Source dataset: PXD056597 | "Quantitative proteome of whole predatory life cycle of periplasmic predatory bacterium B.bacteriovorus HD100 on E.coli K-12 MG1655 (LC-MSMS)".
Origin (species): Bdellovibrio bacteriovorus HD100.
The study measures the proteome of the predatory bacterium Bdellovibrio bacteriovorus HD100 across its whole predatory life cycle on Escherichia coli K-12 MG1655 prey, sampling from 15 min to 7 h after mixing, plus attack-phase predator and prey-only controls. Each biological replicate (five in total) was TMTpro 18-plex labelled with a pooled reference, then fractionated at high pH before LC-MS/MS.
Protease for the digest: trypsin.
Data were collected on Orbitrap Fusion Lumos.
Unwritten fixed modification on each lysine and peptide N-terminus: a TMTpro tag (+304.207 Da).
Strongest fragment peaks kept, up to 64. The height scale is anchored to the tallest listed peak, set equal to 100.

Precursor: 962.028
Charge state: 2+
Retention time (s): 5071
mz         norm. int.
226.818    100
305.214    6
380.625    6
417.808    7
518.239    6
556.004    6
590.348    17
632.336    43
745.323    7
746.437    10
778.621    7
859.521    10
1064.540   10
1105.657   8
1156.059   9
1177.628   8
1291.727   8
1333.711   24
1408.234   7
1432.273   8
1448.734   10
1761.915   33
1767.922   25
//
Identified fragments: 632.336 is y_5 | 1333.711 is y_12 | 590.348 is b_3 | 859.521 is b_6 | 746.437 is b_5 | 1448.734 is y_13 | 1064.540 is y_9 | 1177.628 is y_10 | 1291.727 is b_10 | 1105.657 is b_8 | 305.214 is cleaved tag
Putative IDs:
1. GLDGVIFVADSQIER - 0.90
Matched intensity: 41%
Precursor neutral mass: 1922.041 Da
Order taken from the database: G1-L2, G4-V5, F7-V8, A9-D10, S11-R15